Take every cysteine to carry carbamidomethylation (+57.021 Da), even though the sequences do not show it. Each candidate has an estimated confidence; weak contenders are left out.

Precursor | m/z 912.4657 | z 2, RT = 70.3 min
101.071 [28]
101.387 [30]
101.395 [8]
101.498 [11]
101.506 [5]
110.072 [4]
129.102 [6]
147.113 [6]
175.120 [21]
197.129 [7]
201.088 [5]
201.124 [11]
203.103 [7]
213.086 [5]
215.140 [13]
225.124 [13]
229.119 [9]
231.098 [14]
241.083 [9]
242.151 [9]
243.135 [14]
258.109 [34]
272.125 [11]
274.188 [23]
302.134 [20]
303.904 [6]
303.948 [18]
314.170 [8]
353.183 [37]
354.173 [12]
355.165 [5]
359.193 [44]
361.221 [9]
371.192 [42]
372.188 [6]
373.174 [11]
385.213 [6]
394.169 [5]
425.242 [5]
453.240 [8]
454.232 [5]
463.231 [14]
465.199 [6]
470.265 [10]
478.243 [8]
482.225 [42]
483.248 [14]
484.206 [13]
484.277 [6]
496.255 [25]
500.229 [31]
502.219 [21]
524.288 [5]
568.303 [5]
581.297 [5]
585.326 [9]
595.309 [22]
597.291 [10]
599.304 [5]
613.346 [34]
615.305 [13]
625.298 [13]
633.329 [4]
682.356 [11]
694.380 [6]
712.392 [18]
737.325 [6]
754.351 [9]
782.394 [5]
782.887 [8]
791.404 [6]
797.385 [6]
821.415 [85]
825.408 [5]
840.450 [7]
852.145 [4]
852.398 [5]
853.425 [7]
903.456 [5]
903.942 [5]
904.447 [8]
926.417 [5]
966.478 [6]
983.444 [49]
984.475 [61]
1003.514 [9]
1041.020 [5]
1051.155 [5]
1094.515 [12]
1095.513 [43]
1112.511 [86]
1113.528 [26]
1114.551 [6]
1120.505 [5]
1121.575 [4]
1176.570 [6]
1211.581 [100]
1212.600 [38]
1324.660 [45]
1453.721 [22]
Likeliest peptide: ELQELVQYPVEHPDK 99%
Molecular formula: C82H126N20O27
Error: +3.7 ppm
Share of listed intensity explained: 43%
Backbone bonds with an ion: 10 of 14
Protein match: Transitional endoplasmic reticulum ATPase (Vcp, Q01853)
Organism: Mus musculus
Stretches of unproven order: E1-L2, L5-V6, P9-V10, P13-D14
Identified fragments: y1 147.113, y3 359.193, y4 496.255, y5 625.298, y7 821.415, y8 984.475, y12 1453.721, y13^2+ 791.404, b2 243.135, b3 371.192, b4 500.229, b6 712.392, b7 840.450, b8 1003.514, y1-H2O 129.102, y4-H2O 478.243, y8-H2O 966.478, y9-H2O 1094.515, y9-NH3 1095.513, y13-H2O^2+ 782.394, y13-NH3^2+ 782.887, b2-H2O 225.124, b3-H2O 353.183, b4-H2O 482.225, b5-H2O 595.309, b6-H2O 694.380, a2 215.140, parent-H2O^2+ 903.456, parent-NH3^2+ 903.942, int PVEH 463.231, int QELV 470.265, int LQEL 484.277, immonium Q 101.071, immonium H 110.072, parent-NH3^2+ iso1 904.447
Probably mixed in: TEAAEIVEGEDSAYSVR (2+), giving y1 175.120, b2 231.098, y2 274.188, b3 302.134, y3 361.221, b4 373.174, b5 502.219, y4 524.288, b6 615.305, y6 682.356, y7 797.385, y9 983.444

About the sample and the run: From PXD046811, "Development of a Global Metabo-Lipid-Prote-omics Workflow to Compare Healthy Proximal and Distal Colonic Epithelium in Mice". Organism of origin: Mus musculus. Sample details: genotype: wild type; health: healthy. The digest was prepared with trypsin. Mass spectrometer: Q Exactive HF-X. Fragmentation method: HCD.